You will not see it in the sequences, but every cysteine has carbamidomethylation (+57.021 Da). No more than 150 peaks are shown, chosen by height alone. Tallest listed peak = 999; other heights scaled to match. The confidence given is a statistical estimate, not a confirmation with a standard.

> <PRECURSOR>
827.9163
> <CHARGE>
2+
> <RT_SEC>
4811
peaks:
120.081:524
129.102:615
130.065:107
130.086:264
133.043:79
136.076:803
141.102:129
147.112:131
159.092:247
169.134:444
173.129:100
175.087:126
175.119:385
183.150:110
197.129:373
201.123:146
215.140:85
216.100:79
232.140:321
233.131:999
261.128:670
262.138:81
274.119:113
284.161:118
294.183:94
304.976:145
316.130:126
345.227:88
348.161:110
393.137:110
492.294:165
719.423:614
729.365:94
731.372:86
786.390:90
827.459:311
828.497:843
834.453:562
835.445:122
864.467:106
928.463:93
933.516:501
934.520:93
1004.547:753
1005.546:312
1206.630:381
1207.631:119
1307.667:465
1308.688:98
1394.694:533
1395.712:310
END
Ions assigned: immonium F 120.081 | immonium W 159.092 | internal LS-28 173.129 | y1 175.119 | b2-64 197.129 | internal LS 201.123 | y2 232.140 | a2 233.131 | b2 261.128 | internal W(ox)A 274.119 | b3-64 284.161 | y3 345.227 | b3 348.161 | y4 492.294 | y6 719.423 | y7 834.453 | y8 933.516 | y8 iso1 934.520 | y9 1004.547 | y9 iso1 1005.546 | y10 1206.630 | y10 iso1 1207.631 | y11 1307.667 | y12 1394.694
Proposed peptide: M(ox)LSTW(ox)AVDNLFIGR
Reliability: 90%
Modified residues: oxidation on M1 and oxidation on W5
Precursor neutral mass: 1653.818 Da

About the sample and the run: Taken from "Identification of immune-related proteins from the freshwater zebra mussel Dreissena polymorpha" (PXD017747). The sample originates from Dreissena polymorpha. The peptides come from proteins digested with trypsin. These spectra were measured on Q Exactive HF.